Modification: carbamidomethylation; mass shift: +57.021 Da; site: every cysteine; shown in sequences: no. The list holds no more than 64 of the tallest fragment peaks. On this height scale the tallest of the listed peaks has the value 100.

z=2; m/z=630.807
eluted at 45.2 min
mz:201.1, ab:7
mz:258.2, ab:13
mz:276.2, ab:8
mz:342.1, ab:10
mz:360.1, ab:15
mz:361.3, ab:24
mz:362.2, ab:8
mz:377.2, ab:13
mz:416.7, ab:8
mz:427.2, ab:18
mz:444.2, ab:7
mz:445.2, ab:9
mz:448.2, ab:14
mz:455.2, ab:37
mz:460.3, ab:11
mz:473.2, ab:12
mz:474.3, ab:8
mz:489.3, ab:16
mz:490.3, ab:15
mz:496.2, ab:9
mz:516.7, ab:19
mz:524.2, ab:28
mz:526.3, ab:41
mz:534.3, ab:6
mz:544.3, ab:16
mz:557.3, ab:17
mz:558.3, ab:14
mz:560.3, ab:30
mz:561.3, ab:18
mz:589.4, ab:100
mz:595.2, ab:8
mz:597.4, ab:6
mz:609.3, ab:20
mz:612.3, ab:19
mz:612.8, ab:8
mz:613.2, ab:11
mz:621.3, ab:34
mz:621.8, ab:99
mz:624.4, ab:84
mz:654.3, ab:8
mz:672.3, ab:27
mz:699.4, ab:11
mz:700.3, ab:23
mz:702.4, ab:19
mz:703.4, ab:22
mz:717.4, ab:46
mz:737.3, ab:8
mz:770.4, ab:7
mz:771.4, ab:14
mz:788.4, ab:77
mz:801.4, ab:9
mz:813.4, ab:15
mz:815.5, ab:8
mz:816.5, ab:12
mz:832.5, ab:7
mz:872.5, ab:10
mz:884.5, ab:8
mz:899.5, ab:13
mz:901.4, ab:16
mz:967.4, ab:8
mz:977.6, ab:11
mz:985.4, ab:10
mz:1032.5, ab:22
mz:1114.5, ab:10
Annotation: {"589.4": "y5", "717.4": "y6", "788.4": "y7", "901.4": "y8", "1032.5": "y9", "516.7": "y9^2+", "360.1": "b3", "473.2": "b4", "544.3": "b5", "672.3": "b6", "1114.5": "b10", "700.3": "y6-NH3", "770.4": "y7-H2O", "884.5": "y8-NH3", "342.1": "b3-H2O", "455.2": "b4-H2O", "526.3": "b5-H2O", "654.3": "b6-H2O", "201.1": "a2", "445.2": "a4", "985.4": "a9", "621.8": "parent-H2O^2+"}
Proposed peptide: EVMIAQPEDTK
Conf.: very high, 99%
Not ruled out: none
PTMs: none
Formula: C53H89N13O20S
Calculated monoisotopic mass: 1259.6068 Da
Explained intensity: 49%
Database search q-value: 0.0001
Taxon: Prymnesium parvum
Order not fixed by the main ion series: E1-V2, P7-T10

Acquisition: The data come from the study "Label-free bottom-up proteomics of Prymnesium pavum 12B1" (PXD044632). Organism(s): Prymnesium parvum. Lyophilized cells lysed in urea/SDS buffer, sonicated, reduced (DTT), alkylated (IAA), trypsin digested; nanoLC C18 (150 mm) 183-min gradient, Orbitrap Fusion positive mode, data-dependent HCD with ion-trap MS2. The sample: strain: 12B1; material: lyophilized cell pellet; extract: tryptic peptides (urea/SDS lysate). For digestion, trypsin was used. Run on Orbitrap Fusion, fragmented with CID. Fragment masses are of low resolution, good to about 0.5 m/z.